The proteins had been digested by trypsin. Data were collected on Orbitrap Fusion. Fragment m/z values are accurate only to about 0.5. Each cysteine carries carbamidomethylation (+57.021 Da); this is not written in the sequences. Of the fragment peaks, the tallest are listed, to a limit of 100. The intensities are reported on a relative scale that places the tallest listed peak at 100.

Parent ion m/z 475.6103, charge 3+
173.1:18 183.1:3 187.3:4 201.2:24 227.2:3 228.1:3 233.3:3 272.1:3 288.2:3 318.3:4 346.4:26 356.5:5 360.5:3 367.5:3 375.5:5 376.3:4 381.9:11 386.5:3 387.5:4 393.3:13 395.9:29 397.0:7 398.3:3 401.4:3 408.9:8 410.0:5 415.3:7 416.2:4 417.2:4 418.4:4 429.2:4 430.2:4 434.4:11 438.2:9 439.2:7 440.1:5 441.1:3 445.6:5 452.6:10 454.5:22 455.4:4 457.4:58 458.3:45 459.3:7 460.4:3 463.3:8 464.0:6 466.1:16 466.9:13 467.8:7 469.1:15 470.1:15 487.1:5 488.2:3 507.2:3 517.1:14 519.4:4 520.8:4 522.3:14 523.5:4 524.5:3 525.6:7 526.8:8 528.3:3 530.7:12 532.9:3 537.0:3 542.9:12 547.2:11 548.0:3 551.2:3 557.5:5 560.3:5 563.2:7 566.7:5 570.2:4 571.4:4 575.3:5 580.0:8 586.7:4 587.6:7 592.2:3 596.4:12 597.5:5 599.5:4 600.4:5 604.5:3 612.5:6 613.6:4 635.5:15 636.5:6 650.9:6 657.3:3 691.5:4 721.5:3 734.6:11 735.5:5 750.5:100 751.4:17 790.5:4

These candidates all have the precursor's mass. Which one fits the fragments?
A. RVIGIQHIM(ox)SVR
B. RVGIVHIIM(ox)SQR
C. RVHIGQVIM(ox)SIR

Option C: RVHIGQVIM(ox)SIR.

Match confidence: confident
Interpreted peaks:
288.2 → y2 +IR
522.3 → y4 +M(ox)S
635.5 → y5 +I
734.6 → y6 +V
393.3 → b3 +RVH
691.5 → b6 +IGQ
346.4 → b6^2+
790.5 → b7 +V
395.9 → b7^2+
452.6 → b8^2+ +I
517.1 → y9^2+ or b9-H2O^2+
636.5 → y5 M+1
735.5 → y6 M+1